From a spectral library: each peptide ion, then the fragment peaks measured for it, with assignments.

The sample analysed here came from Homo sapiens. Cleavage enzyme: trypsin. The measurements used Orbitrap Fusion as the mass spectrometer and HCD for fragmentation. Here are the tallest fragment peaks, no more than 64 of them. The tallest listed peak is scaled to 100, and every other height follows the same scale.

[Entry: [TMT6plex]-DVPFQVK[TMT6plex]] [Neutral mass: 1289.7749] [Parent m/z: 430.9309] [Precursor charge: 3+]
Ion m/z, INTENSITY, annotation
444.264, 100, b2
376.274, 49, y1
475.342, 34, y2
345.196, 30, b1
230.170, 24, whole tag
416.270, 20, a2
175.118, 19, 
136.075, 18, 
688.387, 15, b4
286.150, 15, 
586.375, 13, y3-NH3
457.295, 11, 
482.268, 9, 
120.080, 9, immonium F
603.401, 9, y3
413.214, 8, 
212.138, 8, 
342.175, 8, 
660.387, 7, a4
541.314, 6, b3
141.102, 6, 
317.200, 6, a1
183.112, 6, 
412.230, 6, 
385.217, 6, 
229.128, 6, 
208.638, 5, 
377.283, 5, 
169.096, 5, 
542.382, 4, 
557.380, 4, 
226.258, 4, 
155.117, 4, 
271.163, 4, 
434.258, 4, 
391.258, 4, 
293.197, 3, 
343.252, 3, 
597.320, 3, 
569.325, 3, 
627.400, 3, 
217.131, 3, 
245.123, 3, 
158.092, 3, 
570.371, 3, 
248.179, 3, 
443.263, 3, 
166.097, 3, 
273.211, 3, 
331.215, 2, 
138.091, 2, 
446.257, 2, 
329.238, 2, 
816.440, 2, b5
475.256, 2, 
169.133, 2, 
315.258, 2, 
531.284, 2, 
262.151, 2, 
344.199, 2, 
375.271, 2, 
359.248, 2, y1-NH3
185.090, 2, 
395.202, 2, 
$$$$
P(correct): 0.99